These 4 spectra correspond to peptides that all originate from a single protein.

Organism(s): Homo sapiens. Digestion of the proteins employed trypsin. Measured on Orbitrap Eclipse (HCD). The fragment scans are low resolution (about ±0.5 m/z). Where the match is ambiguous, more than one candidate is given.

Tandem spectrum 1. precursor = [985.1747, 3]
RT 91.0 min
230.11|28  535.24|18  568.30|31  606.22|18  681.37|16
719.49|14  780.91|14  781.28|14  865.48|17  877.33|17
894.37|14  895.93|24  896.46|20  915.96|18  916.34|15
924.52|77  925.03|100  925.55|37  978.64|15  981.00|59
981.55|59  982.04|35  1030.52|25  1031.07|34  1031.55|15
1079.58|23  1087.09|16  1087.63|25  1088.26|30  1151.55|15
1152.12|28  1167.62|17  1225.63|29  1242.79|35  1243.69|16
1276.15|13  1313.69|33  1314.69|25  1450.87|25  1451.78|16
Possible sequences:
* DNSSTFELVLGPDQHAYTLALLGNHLK (confidence 99%)
Fragment matches:
230.11|28 [b2]  535.24|18 [n/a]  568.30|31 [y5]  606.22|18 [n/a]  681.37|16 [y6]
719.49|14 [n/a]  780.91|14 [n/a]  781.28|14 [b7]  865.48|17 [y8]  877.33|17 [b8-NH3]
894.37|14 [b8]  895.93|24 [y16(2+)]  896.46|20 [n/a]  915.96|18 [y17-NH3(2+) or y17-H2O(2+)]  916.34|15 [n/a]
924.52|77 [y17(2+)]  925.03|100 [n/a]  925.55|37 [n/a]  978.64|15 [y9]  981.00|59 [y18(2+)]
981.55|59 [n/a]  982.04|35 [n/a]  1030.52|25 [y19(2+)]  1031.07|34 [n/a]  1031.55|15 [n/a]
1079.58|23 [y10]  1087.09|16 [y20(2+)]  1087.63|25 [n/a]  1088.26|30 [n/a]  1151.55|15 [n/a]
1152.12|28 [y21(2+)]  1167.62|17 [n/a]  1225.63|29 [y22(2+) or y11-NH3]  1242.79|35 [y11]  1243.69|16 [y11 13C]
1276.15|13 [y23(2+)]  1313.69|33 [y12]  1314.69|25 [y12 13C]  1450.87|25 [y13]  1451.78|16 [y13 13C]

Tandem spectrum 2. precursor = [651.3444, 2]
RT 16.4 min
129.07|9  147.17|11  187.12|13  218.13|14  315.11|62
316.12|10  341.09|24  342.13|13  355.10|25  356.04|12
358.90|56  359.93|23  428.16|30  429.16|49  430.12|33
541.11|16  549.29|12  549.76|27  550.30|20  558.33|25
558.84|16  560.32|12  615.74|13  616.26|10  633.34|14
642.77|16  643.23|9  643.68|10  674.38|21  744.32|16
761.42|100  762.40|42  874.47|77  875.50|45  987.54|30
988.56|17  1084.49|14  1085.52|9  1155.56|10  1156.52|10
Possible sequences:
* ADQLLSNGREAK (confidence 99%)
Fragment matches:
129.07|9 [y1-H2O]  147.17|11 [y1]  187.12|13 [b2]  218.13|14 [y2]  315.11|62 [b3]
316.12|10 [n/a]  341.09|24 [n/a]  342.13|13 [n/a]  355.10|25 [n/a]  356.04|12 [n/a]
358.90|56 [n/a]  359.93|23 [n/a]  428.16|30 [b4]  429.16|49 [n/a]  430.12|33 [n/a]
541.11|16 [n/a]  549.29|12 [y10-H2O(2+)]  549.76|27 [n/a]  550.30|20 [n/a]  558.33|25 [y10(2+)]
558.84|16 [n/a]  560.32|12 [y5]  615.74|13 [y11(2+)]  616.26|10 [n/a]  633.34|14 [n/a]
642.77|16 [n/a]  643.23|9 [n/a]  643.68|10 [n/a]  674.38|21 [y6]  744.32|16 [y7-NH3]
761.42|100 [y7]  762.40|42 [y7 13C]  874.47|77 [y8]  875.50|45 [y8 13C]  987.54|30 [y9]
988.56|17 [y9 13C]  1084.49|14 [b10]  1085.52|9 [b10 13C]  1155.56|10 [b11]  1156.52|10 [n/a]

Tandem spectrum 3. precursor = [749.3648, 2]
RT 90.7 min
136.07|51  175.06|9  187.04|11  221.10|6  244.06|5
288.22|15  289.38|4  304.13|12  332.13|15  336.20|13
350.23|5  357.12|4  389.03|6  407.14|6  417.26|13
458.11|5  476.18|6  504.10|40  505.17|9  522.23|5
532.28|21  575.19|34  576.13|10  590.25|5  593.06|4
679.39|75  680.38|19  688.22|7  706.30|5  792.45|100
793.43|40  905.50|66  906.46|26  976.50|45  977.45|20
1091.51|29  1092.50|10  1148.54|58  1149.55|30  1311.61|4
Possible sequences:
* EGYGDALLFDELR (confidence 99%)
Fragment matches:
136.07|51 [immonium Y]  175.06|9 [y1]  187.04|11 [b2]  221.10|6 [n/a]  244.06|5 [n/a]
288.22|15 [y2]  289.38|4 [n/a]  304.13|12 [n/a]  332.13|15 [b3-H2O]  336.20|13 [n/a]
350.23|5 [b3]  357.12|4 [n/a]  389.03|6 [b4-H2O]  407.14|6 [b4]  417.26|13 [y3]
458.11|5 [n/a]  476.18|6 [n/a]  504.10|40 [b5-H2O]  505.17|9 [b5-H2O 13C]  522.23|5 [b5]
532.28|21 [y4]  575.19|34 [b6-H2O or y10(2+)]  576.13|10 [n/a]  590.25|5 [n/a]  593.06|4 [n/a]
679.39|75 [y5]  680.38|19 [y5 13C]  688.22|7 [b7-H2O]  706.30|5 [b7]  792.45|100 [y6]
793.43|40 [y6 13C]  905.50|66 [y7]  906.46|26 [y7 13C]  976.50|45 [y8]  977.45|20 [y8 13C]
1091.51|29 [y9]  1092.50|10 [y9 13C]  1148.54|58 [y10]  1149.55|30 [y10 13C]  1311.61|4 [y11]

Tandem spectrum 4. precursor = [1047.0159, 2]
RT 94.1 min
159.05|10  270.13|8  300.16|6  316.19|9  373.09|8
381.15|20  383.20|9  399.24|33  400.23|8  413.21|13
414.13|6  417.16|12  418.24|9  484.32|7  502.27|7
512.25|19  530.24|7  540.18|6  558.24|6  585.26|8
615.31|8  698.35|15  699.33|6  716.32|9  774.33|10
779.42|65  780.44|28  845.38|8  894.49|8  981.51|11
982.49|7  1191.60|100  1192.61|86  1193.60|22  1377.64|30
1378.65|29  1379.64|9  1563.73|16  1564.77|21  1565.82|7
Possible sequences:
* EDATIWWPLSDPTYATVK (confidence 99%)
Fragment matches:
159.05|10 [immonium W]  270.13|8 [n/a]  300.16|6 [n/a]  316.19|9 [b3]  373.09|8 [n/a]
381.15|20 [n/a]  383.20|9 [n/a]  399.24|33 [b4-H2O]  400.23|8 [n/a]  413.21|13 [n/a]
414.13|6 [n/a]  417.16|12 [b4]  418.24|9 [y4]  484.32|7 [n/a]  502.27|7 [a5]
512.25|19 [b5-H2O]  530.24|7 [b5]  540.18|6 [n/a]  558.24|6 [n/a]  585.26|8 [n/a]
615.31|8 [n/a]  698.35|15 [b6-H2O]  699.33|6 [n/a]  716.32|9 [b6]  774.33|10 [n/a]
779.42|65 [y7]  780.44|28 [y7 13C]  845.38|8 [n/a]  894.49|8 [y8]  981.51|11 [y9]
982.49|7 [n/a]  1191.60|100 [y11]  1192.61|86 [y11 13C]  1193.60|22 [n/a]  1377.64|30 [y12]
1378.65|29 [y12 13C]  1379.64|9 [n/a]  1563.73|16 [y13]  1564.77|21 [n/a]  1565.82|7 [n/a]

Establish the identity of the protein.
Inactive protein-arginine deiminase type-6 (PADI6, Q6TGC4).

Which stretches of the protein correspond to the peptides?
EDATIWWPLSDPTYATVK (69-86), DNSSTFELVLGPDQHAYTLALLGNHLK (228-254), EGYGDALLFDELR (520-532), ADQLLSNGREAK (533-544).

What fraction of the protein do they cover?
Covered: 70 of 694 residues = 10%.